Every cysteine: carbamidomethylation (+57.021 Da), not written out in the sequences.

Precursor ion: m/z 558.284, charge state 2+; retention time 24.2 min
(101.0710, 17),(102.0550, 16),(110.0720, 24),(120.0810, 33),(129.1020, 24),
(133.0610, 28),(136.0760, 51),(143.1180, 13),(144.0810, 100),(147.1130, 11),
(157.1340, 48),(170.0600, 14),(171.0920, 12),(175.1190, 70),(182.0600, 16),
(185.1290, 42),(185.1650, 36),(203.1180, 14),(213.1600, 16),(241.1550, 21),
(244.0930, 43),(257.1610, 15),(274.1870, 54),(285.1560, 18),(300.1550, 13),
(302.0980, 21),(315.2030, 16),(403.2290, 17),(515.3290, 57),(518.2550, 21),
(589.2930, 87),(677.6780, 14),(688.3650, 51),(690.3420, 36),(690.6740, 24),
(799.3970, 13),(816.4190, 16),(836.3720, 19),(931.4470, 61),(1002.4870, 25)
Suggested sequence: LADQVADEVR (confidence 90%)
Formula: C46H78N14O18 | Calculated monoisotopic mass: 1114.5619 Da | Measured neutral mass: 1114.553 Da
Fragment annotation:
101.0710 → immonium Q
102.0550 → immonium E
157.1340 → a2
175.1190 → y1
185.1290 → b2
244.0930 → DQ internal
257.1610 → y2-NH3
274.1870 → y2
300.1550 → b3
403.2290 → y3
518.2550 → y4
589.2930 → y5
688.3650 → y6
799.3970 → y7-NH3
816.4190 → y7
931.4470 → y8
1002.4870 → y9

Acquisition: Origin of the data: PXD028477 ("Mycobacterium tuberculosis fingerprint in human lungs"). The study's record names Homo sapiens and Mycobacterium tuberculosis H37Rv. EBC lyophilised; 35 µg protein in 5% SDS, TCEP/chloroacetamide, S-Trap trypsin digestion; nanoLC C18 50 cm, 60 min gradient, Q Exactive HF-X DDA top12 HCD; Mascot search against human and M. tuberculosis H37Rv. The sample: material: exhaled breath condensate; extract: total protein, trypsin digest. The sample was digested using trypsin. Instrument used: Q Exactive HF-X.